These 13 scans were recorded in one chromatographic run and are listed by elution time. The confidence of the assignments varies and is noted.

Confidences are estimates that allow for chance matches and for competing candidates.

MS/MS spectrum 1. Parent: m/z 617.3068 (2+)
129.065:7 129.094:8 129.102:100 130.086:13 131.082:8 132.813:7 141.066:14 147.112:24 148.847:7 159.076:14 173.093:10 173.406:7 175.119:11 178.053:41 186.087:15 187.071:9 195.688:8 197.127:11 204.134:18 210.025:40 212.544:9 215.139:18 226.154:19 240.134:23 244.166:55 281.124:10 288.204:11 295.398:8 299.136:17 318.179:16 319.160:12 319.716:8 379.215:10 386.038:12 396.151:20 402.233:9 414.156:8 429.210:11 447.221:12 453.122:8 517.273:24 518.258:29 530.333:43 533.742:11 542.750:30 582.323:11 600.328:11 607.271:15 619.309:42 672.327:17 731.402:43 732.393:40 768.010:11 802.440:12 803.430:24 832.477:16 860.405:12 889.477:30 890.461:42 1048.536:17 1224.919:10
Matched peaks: 147.112 y(1) +K, 204.134 y(2) +G, 319.160 y(3) +N(+0.98), 447.221 y(4) +Q, 518.258 y(5) +A, 619.309 y(6) +T, 732.393 y(7) +L, 803.430 y(8) +A, 890.461 y(9) +S, 1048.536 y(11) +GT, 186.087 b(2) +AN, 129.102 y(1)-H2O, 130.086 y(1)-NH3, 429.210 y(4)-H2O, 414.156 b(5)-NH3
Candidates, best first:
#1 ANGTSALTAQN(+0.98)GK, probability 90%
#2 ANGTSALTAQ(+0.98)NGK, probability 10%
Localization is not certain.
PTMs: deamidation on N11
Calculated mass: 1232.5997 Da
Matched intensity: 35%
Neutral mass: 1232.599 Da
Stretches of unproven order: A1-N2, G3-T4

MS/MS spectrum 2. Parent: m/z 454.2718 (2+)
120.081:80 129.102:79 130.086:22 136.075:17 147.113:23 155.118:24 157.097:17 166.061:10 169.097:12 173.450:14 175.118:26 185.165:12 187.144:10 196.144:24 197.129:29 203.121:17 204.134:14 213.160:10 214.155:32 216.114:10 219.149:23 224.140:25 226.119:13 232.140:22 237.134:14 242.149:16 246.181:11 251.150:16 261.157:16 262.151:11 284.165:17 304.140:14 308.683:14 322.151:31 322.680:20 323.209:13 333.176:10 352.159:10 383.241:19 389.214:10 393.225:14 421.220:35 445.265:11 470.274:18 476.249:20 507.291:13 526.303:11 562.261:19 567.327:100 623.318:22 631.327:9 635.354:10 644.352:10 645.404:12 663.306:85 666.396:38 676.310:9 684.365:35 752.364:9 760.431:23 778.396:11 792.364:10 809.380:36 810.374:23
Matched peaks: 147.113 y(1) +K, 246.181 y(2) +V, 383.241 y(3) +H, 470.274 y(4) +S, 567.327 y(5) +P, 284.165 y(5)^2, 666.396 y(6) +V, 242.149 b(2) +QL, 129.102 y(1)-H2O, 130.086 y(1)-NH3, 224.140 b(2)-H2O, 323.209 b(3)-H2O, 507.291 b(5)-H2O, 644.352 b(6)-H2O, 322.680 b(6)-H2O^2, 214.155 a(2), 445.265 prec-H2O^2, 304.140 PSH-H2O internal, 322.151 PSH internal, 421.220 VPSH internal
Candidates, best first:
#1 QLVPSHVK, probability 99%
PTMs: none
Calculated mass: 906.5287 Da
Matched intensity: 39%
Neutral mass: 906.529 Da
Specificity: one end was not made by the enzyme
Stretches of unproven order: Q1-L2

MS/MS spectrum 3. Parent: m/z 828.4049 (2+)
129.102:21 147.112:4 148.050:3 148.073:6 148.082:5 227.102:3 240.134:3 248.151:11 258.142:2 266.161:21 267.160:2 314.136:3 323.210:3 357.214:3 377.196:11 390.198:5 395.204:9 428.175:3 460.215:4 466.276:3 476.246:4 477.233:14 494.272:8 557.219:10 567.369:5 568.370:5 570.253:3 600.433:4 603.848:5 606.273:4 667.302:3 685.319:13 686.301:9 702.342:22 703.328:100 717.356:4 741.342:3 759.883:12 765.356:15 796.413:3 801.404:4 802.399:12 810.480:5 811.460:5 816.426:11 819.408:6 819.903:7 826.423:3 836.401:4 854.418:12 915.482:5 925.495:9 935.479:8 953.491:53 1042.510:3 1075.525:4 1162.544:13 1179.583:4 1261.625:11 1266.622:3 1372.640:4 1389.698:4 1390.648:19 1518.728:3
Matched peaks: 147.112 y(1) +K, 390.198 y(3) +NQ(+0.98), 477.233 y(4) +S, 606.273 y(5) +E, 703.328 y(6) +P, 802.399 y(7) +V, 915.482 y(8) +L, 1075.525 y(9) +C(+57.02), 1162.544 y(10) +S, 1261.625 y(11) +V, 1390.648 y(12) +E, 1518.728 y(13) +K, 759.883 y(13)^2, 266.161 b(2) +HK, 395.204 b(3) +E, 494.272 b(4) +V, 741.342 b(6) +SC(+57.02), 854.418 b(7) +L, 953.491 b(8) +V, 1179.583 b(10) +PE, 1266.622 b(11) +S, 129.102 y(1)-H2O, 685.319 y(6)-H2O, 686.301 y(6)-NH3, 1372.640 y(12)-H2O, 248.151 b(2)-H2O, 377.196 b(3)-H2O, 836.401 b(7)-H2O, 935.479 b(8)-H2O, 466.276 a(4), 826.423 a(7), 925.495 a(8), 819.408 prec-H2O^2, 819.903 prec-NH3^2, 227.102 PE internal, 314.136 PES internal, 357.214 KEV internal, 428.175 PESN internal, 557.219 PESNQ(+0.98) internal
Candidates, best first:
#1 HKEVSC(+57.02)LVPESNQ(+0.98)K, probability 85%
#2 HKEVSC(+57.02)LVPESN(+0.98)QK, probability 10%
Localization is not certain.
PTMs: carbamidomethylation on C6 and deamidation on Q13
Calculated mass: 1654.7985 Da
Matched intensity: 77%
Neutral mass: 1654.795 Da
Stretches of unproven order: N12-Q13

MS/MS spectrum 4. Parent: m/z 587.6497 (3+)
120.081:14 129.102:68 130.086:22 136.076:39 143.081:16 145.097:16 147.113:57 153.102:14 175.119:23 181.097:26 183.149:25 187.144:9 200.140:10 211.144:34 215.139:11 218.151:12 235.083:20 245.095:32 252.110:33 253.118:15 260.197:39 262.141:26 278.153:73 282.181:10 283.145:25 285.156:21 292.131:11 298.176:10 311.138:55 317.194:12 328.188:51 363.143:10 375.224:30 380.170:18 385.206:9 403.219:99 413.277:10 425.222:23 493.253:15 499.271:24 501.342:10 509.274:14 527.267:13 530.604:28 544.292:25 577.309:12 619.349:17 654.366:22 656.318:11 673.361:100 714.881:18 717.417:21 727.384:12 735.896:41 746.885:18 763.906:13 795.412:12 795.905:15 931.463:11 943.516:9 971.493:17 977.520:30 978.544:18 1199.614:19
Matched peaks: 147.113 y(1) +K, 218.151 y(2) +A, 501.342 y(5) +GII, 717.417 y(7) +TN(+0.98), 252.110 b(2) +NH, 380.170 b(3) +Q, 493.253 b(4) +L, 656.318 b(5) +Y, 129.102 y(1)-H2O, 130.086 y(1)-NH3, 200.140 y(2)-H2O, 235.083 b(2)-NH3, 363.143 b(3)-NH3, 136.076 Y immonium
Candidates, best first:
#1 NHQLYKPYTN(+0.98)GIIAK, probability 95%
PTMs: deamidation on N10
Calculated mass: 1759.9257 Da
Matched intensity: 22%
Neutral mass: 1759.927 Da
Stretches of unproven order: N1-H2, K6-Y8, T9-N10, G11-I13

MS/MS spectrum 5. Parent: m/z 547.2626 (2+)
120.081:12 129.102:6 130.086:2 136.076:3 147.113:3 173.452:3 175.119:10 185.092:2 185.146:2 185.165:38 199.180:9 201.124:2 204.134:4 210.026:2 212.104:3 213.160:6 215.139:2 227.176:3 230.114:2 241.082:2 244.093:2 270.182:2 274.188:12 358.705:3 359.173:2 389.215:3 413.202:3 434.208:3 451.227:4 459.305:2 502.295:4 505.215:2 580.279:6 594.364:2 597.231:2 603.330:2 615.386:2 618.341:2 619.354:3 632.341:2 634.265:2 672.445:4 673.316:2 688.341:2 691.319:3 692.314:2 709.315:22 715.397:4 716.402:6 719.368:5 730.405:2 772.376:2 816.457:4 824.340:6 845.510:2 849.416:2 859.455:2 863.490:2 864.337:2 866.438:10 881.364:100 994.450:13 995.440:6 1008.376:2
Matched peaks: 175.119 y(1) +R, 451.227 y(3) +FE, 580.279 y(4) +E, 709.315 y(5) +E, 824.340 y(6) +D, 881.364 y(7) +G, 994.450 y(8) +I, 213.160 b(2) +VI, 270.182 b(3) +G, 434.208 y(3)-NH3, 864.337 y(7)-NH3, 185.165 a(2), 120.081 F immonium
Candidates, best first:
#1 VIGDEEFER, probability 99%
PTMs: none
Calculated mass: 1092.5088 Da
Matched intensity: 58%
Neutral mass: 1092.511 Da
Specificity: one end was not made by the enzyme
Stretches of unproven order: F7-E8

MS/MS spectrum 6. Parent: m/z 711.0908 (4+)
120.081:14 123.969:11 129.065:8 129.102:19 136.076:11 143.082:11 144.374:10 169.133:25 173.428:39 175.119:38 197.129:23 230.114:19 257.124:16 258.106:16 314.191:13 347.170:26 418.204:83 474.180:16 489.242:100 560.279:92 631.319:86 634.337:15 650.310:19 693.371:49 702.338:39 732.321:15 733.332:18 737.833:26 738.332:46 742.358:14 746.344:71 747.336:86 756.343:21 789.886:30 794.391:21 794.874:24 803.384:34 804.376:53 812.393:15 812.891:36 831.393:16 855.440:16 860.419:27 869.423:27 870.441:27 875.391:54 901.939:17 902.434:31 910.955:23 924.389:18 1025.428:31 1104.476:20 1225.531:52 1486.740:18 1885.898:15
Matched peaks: 175.119 y(1) +R, 347.170 y(3) +GD, 418.204 y(4) +A, 489.242 y(5) +A, 560.279 y(6) +A, 631.319 y(7) +A, 746.344 y(8) +D, 875.391 y(9) +E, 1104.476 y(11) +TQ, 257.124 b(2) +QQ, 812.393 b(14)^2, 869.423 y(17)-H2O^2, 1885.898 y(18)-NH3, 747.336 b(13)-NH3^2, 803.384 b(14)-H2O^2, 860.419 b(15)-NH3^2, 910.955 b(16)-NH3^2, 129.065 AG internal, 143.082 AA internal, 230.114 QT internal, 474.180 TQED internal, 120.081 F immonium, 812.891 b(14)^2+i
Candidates, best first:
#1 QQMLHAQTFHSNSLLTQEDAAAAGDR via the M+1 peak, probability 80%
#2 QQMLHAQTFHSN(+0.98)SLLTQEDAAAAGDR, probability 5%
A deamidated peptide is hard to tell from a heavier isotope of the unmodified one.
Neutral mass: 2840.334 Da (M+1 peak)

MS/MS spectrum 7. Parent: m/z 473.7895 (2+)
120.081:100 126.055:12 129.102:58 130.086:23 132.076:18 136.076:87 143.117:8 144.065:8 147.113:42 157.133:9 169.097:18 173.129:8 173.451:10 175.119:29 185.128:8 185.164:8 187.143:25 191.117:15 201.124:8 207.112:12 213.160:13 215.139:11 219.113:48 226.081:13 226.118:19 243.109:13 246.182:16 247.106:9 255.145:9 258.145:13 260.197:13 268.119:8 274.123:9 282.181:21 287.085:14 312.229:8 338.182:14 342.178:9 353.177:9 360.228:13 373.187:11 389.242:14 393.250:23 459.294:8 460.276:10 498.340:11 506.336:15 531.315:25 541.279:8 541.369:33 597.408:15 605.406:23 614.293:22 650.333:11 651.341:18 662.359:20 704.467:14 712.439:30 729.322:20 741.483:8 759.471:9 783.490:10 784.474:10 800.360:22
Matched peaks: 147.113 y(1) +K, 246.182 y(2) +V, 393.250 y(3) +F, 506.336 y(4) +I, 605.406 y(5) +V, 704.467 y(6) +V, 243.109 b(2) +NQ, 342.178 b(3) +V, 129.102 y(1)-H2O, 130.086 y(1)-NH3, 226.081 b(2)-NH3, 312.229 VVI internal, 360.228 VIF internal, 459.294 VVIF internal, 120.081 F immonium
Candidates, best first:
#1 NQVVIFVK, probability 99%
PTMs: none
Calculated mass: 945.5648 Da
Matched intensity: 32%
Neutral mass: 945.564 Da
Specificity: one end was not made by the enzyme
Stretches of unproven order: N1-Q2

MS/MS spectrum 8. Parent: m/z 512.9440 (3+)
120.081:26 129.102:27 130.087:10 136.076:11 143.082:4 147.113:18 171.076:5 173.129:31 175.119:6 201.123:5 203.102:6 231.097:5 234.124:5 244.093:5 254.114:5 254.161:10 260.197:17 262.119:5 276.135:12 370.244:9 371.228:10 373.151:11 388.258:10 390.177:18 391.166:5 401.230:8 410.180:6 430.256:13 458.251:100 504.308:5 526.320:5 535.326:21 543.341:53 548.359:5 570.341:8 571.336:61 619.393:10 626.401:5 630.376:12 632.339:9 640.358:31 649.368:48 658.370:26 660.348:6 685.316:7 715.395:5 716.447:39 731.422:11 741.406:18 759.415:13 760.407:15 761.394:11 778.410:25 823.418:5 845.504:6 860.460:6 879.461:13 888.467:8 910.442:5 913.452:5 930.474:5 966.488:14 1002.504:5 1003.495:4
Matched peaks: 147.113 y(1) +K, 260.197 y(2) +I, 388.258 y(3) +Q, 535.326 y(4) +F, 649.368 y(5) +N, 778.410 y(6) +E, 879.461 y(7) +T, 966.488 y(8) +S, 254.161 b(2) +RP, 401.230 b(3) +F, 458.251 b(4) +G, 571.336 b(5) +L, 658.370 b(6) +S, 759.415 b(7) +T, 888.467 b(8) +E, 1002.504 b(9) +N, 129.102 y(1)-H2O, 130.087 y(1)-NH3, 370.244 y(3)-H2O, 371.228 y(3)-NH3, 632.339 y(5)-NH3, 760.407 y(6)-H2O, 640.358 b(6)-H2O, 741.406 b(7)-H2O, 430.256 a(4), 543.341 a(5), 630.376 a(6), 731.422 a(7), 860.460 a(8), 173.129 LS-CO internal, 201.123 LS internal, 203.102 TE-CO internal, 231.097 TE internal, 234.124 NF-CO internal, 244.093 EN internal, 262.119 NF internal, 276.135 FQ internal, 390.177 NFQ internal, 120.081 F immonium
Candidates, best first:
#1 RPFGLSTENFQIK, probability 99%
PTMs: none
Calculated mass: 1535.8096 Da
Matched intensity: 80%
Neutral mass: 1535.810 Da
Specificity: one end was not made by the enzyme
Stretches of unproven order: R1-P2

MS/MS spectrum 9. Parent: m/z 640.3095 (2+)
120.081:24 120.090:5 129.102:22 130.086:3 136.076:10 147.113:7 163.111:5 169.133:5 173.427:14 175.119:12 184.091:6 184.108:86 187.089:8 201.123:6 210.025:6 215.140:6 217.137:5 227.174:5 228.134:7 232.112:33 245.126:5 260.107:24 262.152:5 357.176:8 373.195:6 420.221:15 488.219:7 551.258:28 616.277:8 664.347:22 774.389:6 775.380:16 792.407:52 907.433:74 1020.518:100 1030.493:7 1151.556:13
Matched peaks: 175.119 y(1) +R, 262.152 y(2) +S, 420.221 y(4) +GT, 551.258 y(5) +M, 664.347 y(6) +L, 792.407 y(7) +Q, 907.433 y(8) +D, 1020.518 y(9) +L, 1151.556 y(10) +M, 260.107 b(2) +(+57.02)-AM, 373.195 b(3) +L, 488.219 b(4) +D, 616.277 b(5) +Q, 245.126 y(2)-NH3, 774.389 y(7)-H2O, 775.380 y(7)-NH3, 232.112 a(2), 357.176 LDQ internal
Candidates, best first:
#1 (+57.02)-AMLDQLMGTSR, probability 90%
PTMs: carbamidomethylation on the N-terminus
Calculated mass: 1278.6060 Da
Matched intensity: 65%
Neutral mass: 1278.604 Da
Stretches of unproven order: G8-T9

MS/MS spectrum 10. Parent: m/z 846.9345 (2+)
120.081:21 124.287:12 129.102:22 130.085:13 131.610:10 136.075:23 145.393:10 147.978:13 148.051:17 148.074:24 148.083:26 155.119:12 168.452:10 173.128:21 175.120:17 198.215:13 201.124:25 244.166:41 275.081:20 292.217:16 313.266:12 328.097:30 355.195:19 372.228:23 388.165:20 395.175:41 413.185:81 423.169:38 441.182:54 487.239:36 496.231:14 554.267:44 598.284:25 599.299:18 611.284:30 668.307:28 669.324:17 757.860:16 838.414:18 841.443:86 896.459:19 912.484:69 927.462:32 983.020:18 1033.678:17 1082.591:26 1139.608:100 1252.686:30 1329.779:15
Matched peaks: 244.166 y(2) +PK, 372.228 y(3) +Q, 841.443 y(7), 912.484 y(8) +A, 1082.591 y(10) +GL, 1139.608 y(11) +G, 1252.686 y(12) +L, 328.097 b(3) +C(+39.99)PS, 441.182 b(4) +I, 554.267 b(5) +L, 611.284 b(6) +G, 668.307 b(7) +G, 129.102 y(1)-H2O, 130.085 y(1)-NH3, 355.195 y(3)-NH3, 423.169 b(4)-H2O, 413.185 a(4), 838.414 prec-NH3^2, 173.128 SI-CO internal, 201.124 SI internal, 598.284 PEKDQ internal
Candidates, best first:
#1 C(+39.99)PSILGGLAPEKDQPK, probability 70%
Neutral mass: 1691.854 Da

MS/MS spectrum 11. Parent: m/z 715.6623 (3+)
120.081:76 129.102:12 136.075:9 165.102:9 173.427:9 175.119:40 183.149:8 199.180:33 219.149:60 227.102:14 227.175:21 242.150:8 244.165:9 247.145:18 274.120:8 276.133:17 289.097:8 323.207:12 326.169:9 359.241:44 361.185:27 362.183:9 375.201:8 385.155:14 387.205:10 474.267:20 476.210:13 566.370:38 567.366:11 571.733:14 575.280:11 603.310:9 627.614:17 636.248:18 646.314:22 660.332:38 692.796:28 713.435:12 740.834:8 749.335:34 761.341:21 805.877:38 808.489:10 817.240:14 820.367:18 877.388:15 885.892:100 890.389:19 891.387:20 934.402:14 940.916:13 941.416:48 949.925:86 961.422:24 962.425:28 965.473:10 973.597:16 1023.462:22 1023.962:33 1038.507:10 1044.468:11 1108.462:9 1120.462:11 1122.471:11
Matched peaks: 175.119 y(1) +R, 359.241 y(3) +AL, 474.267 y(4) +D, 603.310 y(5) +E, 660.332 y(6) +G, 820.367 y(7) +C(+57.02), 934.402 y(8) +N, 571.733 y(10)^2 +GE(+21.98), 636.248 y(11)^2 +E, 692.796 y(12)^2 +I, 749.335 y(13)^2 +L, 805.877 y(14)^2 +L, 885.892 y(15)^2 +C(+57.02), 949.925 y(16)^2 +Q, 1023.462 y(17)^2 +F, 247.145 b(2) +VF, 375.201 b(3) +Q, 740.834 y(13)-NH3^2, 877.388 y(15)-NH3^2, 940.916 y(16)-H2O^2, 941.416 y(16)-NH3^2, 219.149 a(2), 199.180 LL-CO internal, 227.175 LL internal, 274.120 C(+57.02)L internal, 276.133 FQ internal, 289.097 QC(+57.02) internal, 387.205 C(+57.02)LL internal, 120.081 F immonium, 1023.962 y(17)^2+i
Candidates, best first:
#1 VFQC(+57.02)LLIEGENC(+57.02)GEDALR + a sodium ion in place of a proton (+21.982 Da) (site open), probability 90%
Neutral mass: 2143.965 Da

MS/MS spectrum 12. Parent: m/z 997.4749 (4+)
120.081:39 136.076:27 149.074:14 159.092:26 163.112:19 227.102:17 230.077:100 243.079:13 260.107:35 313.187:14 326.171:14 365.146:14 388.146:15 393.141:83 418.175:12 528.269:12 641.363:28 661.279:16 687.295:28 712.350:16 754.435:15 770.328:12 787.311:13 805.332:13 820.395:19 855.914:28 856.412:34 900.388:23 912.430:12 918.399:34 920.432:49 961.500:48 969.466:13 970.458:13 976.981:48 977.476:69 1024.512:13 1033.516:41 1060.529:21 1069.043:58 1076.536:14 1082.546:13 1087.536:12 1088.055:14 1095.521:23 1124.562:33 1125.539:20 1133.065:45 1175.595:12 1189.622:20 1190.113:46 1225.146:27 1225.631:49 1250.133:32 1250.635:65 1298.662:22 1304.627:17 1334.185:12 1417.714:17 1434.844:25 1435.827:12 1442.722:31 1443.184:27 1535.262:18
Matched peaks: 1095.521 y(9), 820.395 y(14)^2, 855.914 y(15)^2 +A, 920.432 y(16)^2 +E, 976.981 y(17)^2 +L, 1033.516 y(18)^2 +L, 1069.043 y(19)^2 +A, 1133.065 y(20)^2 +Q, 1189.622 y(21)^2 +I, 1225.146 y(22)^2 +A, 1298.662 y(23)^2 +F, 1334.185 y(24)^2 +A, 1535.262 y(27)^2 +WDT, 260.107 b(2) +MQ, 418.175 b(4) +GT, 918.399 b(9), 1024.512 y(18)-H2O^2, 1060.529 y(19)-NH3^2, 1124.562 y(20)-NH3^2, 243.079 b(2)-NH3, 787.311 b(8)-H2O, 900.388 b(9)-H2O, 313.187 AIQ internal, 388.146 N(+0.98)GSQ internal, 120.081 F immonium, 159.092 W immonium, 856.412 y(15)^2+i, 977.476 y(17)^2+i
Candidates, best first:
#1 MQGTN(+0.98)GSQIWDTAFAIQALLEAGGHHRPEFSSC(+57.02)LQK, probability 85%
PTMs: deamidation on N5 and carbamidomethylation on C33
Calculated mass: 3985.8840 Da
Matched intensity: 47%
Neutral mass: 3985.870 Da
Stretches of unproven order: M1-Q2, G3-T4, N5-I9, W10-T12, G23-R27, P28-K36

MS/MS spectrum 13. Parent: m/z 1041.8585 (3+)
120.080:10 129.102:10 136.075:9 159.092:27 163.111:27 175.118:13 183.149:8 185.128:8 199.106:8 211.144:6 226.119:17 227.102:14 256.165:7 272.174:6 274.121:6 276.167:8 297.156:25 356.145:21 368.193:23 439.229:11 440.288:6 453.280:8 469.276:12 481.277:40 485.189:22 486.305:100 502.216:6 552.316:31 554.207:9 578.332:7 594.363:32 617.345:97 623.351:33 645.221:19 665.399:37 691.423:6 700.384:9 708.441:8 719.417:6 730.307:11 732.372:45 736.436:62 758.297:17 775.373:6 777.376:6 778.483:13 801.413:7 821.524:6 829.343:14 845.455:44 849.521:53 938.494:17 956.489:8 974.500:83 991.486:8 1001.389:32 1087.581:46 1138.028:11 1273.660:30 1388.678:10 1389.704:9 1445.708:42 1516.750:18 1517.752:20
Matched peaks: 175.118 y(1) +R, 276.167 y(2) +T, 486.305 y(4) +PL, 617.345 y(5) +M, 732.372 y(6) +D, 845.455 y(7) +L, 974.500 y(8) +E, 1087.581 y(9) +L, 1273.660 y(10) +W, 1388.678 y(11) +D, 1445.708 y(12) +G, 1516.750 y(13) +A, 185.128 b(2) +AL, 256.165 b(3) +A, 481.277 b(5) +PQ, 552.316 b(6) +A, 623.351 b(7) +A, 736.436 b(8) +L, 849.521 b(9) +I, 469.276 y(4)-NH3, 956.489 y(8)-H2O, 1517.752 y(27)-NH3^2, 719.417 b(8)-NH3, 453.280 a(5), 708.441 a(8), 821.524 a(9), 183.149 IP-CO internal, 199.106 PE-CO internal, 211.144 IP internal, 226.119 PQ internal, 227.102 PE internal, 274.121 C(+57.02)L internal, 297.156 APQ internal, 356.145 PEE internal, 368.193 APQA internal, 485.189 PEEE internal, 594.363 PQAALI internal, 645.221 PEEEC(+57.02) internal, 159.092 W immonium
Candidates, best first:
#1 ALAPQAALIPEEEC(+57.02)LAGDWLELDMPLTR via the M+1 peak, probability 99%
PTMs: carbamidomethylation on C14
Calculated mass: 3121.5464 Da
Matched intensity: 78%
Neutral mass: 3122.554 Da (M+1 peak)
Stretches of unproven order: A1-L2, P4-Q5, P10-L15, P25-L26

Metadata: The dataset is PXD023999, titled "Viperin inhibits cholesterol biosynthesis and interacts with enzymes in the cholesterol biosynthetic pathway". The biological material was derived from Homo sapiens. The sample: strain: HEK293T; material: cells; genotype: 3x-FLAG-viperin overexpression; treatment: anti-FLAG pull-down; extract: anti-FLAG immunoprecipitation. Protease used: trypsin. Data were collected with HCD fragmentation on Orbitrap Fusion.